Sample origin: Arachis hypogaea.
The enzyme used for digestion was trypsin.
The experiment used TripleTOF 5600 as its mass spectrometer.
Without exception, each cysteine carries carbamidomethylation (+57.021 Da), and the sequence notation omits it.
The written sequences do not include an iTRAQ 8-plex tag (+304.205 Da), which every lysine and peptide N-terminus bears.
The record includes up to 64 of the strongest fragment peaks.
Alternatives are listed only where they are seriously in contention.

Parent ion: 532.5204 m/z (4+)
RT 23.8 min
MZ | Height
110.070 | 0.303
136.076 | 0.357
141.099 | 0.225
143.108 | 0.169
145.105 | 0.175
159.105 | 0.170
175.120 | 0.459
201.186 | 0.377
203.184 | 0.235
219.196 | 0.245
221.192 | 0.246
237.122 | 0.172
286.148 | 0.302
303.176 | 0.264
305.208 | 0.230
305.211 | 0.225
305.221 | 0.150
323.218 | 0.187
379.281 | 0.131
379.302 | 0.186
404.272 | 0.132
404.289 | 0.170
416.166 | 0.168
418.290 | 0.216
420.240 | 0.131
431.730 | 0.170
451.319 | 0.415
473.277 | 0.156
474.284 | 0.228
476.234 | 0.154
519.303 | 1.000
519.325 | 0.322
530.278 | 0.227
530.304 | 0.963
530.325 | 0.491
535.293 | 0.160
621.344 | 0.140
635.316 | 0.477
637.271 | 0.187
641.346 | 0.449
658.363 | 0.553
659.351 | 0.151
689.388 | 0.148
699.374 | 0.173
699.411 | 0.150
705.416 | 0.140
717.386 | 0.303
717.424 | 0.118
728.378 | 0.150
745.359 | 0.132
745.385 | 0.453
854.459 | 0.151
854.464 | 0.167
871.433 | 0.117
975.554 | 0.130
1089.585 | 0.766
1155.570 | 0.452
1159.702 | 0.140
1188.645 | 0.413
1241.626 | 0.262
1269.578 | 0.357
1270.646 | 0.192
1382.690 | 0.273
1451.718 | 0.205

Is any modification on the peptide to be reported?
Negative.

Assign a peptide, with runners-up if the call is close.
1. VDPTHWDNISQGGLQR, probability 99%

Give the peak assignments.
110.070: imm H, 175.120: y1, 286.148: y2-NH3, 303.176: y2, 305.211: tag ion, 473.277: y4, 519.303: b2, 530.304: y5, 635.316: b8(2+), 637.271: internal PTHWD, 641.346: y6-NH3, 658.363: y6, 699.411: b4-H2O, 728.378: y7-NH3, 745.385: y7, 854.464: b5, 1155.570: b7, 1382.690: b9, 1451.718: b10-H2O

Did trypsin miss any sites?
No.